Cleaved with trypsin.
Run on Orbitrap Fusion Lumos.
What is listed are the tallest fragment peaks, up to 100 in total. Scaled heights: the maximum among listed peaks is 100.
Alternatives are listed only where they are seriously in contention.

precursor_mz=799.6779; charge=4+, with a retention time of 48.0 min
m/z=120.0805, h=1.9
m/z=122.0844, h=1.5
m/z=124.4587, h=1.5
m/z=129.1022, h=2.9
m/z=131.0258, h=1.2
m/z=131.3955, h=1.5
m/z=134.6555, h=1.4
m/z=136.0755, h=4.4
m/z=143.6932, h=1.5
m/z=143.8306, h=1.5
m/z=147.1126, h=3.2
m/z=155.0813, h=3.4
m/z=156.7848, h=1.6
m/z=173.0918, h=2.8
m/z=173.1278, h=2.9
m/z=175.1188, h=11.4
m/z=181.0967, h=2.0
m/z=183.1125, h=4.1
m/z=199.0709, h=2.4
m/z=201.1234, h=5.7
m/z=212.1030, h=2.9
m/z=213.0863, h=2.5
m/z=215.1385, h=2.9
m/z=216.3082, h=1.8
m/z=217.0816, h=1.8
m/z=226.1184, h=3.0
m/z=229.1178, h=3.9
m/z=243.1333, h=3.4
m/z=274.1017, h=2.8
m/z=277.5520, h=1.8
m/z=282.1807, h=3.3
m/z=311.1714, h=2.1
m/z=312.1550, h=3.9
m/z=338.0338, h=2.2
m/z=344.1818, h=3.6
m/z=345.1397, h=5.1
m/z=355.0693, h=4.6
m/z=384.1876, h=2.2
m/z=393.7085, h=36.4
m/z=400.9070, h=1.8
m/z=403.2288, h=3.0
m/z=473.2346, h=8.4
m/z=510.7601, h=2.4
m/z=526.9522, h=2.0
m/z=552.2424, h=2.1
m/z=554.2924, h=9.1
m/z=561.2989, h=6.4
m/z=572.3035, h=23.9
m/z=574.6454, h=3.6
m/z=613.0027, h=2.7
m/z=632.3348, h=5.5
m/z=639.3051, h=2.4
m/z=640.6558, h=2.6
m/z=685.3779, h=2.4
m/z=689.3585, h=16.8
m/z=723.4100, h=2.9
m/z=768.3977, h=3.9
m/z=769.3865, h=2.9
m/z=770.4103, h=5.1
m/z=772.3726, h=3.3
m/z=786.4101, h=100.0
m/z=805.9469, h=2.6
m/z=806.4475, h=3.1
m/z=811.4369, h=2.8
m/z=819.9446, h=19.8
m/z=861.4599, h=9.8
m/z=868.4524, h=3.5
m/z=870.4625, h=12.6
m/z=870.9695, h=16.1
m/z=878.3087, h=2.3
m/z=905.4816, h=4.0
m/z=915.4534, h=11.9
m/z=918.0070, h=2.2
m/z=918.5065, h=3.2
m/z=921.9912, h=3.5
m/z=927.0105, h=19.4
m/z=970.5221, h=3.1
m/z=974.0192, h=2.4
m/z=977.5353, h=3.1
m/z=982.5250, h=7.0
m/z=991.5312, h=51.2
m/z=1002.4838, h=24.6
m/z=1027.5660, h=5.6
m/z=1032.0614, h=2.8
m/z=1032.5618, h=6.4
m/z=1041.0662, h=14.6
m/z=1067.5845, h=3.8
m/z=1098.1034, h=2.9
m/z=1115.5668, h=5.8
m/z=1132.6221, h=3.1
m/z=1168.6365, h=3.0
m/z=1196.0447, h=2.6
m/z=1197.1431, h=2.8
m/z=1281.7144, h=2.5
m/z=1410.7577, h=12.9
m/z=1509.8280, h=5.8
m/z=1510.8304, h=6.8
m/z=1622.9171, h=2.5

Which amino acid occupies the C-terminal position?
Residue: arginine (R).

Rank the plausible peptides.
ATGDKVPAGATSVDRLVTLEVLSEPGASAIDR
ID confidence: confident

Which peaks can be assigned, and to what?
y8 (786.41), b20^2+ (991.53), y8^2+ (393.71), y10 (1002.48), b6 (572.30), b17^2+ (819.94), b19^2+ (927.01), y7 (689.36), b18^2+ isotope (870.97), b21^2+ (1041.07), b18^2+ (870.46), y9 (915.45), y1 (175.12), b18-H2O^2+ (861.46), b6-H2O (554.29), b5 (473.23), b20-H2O^2+ (982.53), b21-H2O^2+ isotope (1032.56), y5 (561.30), y11 (1115.57), VT internal (201.12), y6 (632.33), b4 (345.14), b16^2+ (770.41), VT-H2O internal (183.11), EV internal (229.12), y8-H2O (768.40), TLE internal (344.18), b10 (868.45), b2-H2O (155.08), LE internal (243.13), b19-H2O^2+ isotope (918.51), PAG internal (226.12), y3 (403.23), VT-CO internal (173.13), y8-NH3 (769.39), TL internal (215.14), b3-H2O (212.10), b21-H2O^2+ (1032.06), TGD internal (274.10), b2 (173.09), b17-NH3^2+ (811.44), SE-H2O internal (199.07), b19-H2O^2+ (918.01), PGASA internal (384.19), SE internal (217.08)

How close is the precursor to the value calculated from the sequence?
From the calculated m/z, 799.6768, an error of +1.3 ppm follows.

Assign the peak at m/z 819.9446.
mz=819.9446; ion=b17^2+; description=the first 17 residues (ATGDKVPAGATSVDRLV), charge 2+

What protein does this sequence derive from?
Zinc/cadmium/lead-transporting P-type ATPase (zntA, P37617), residues 297 to 328.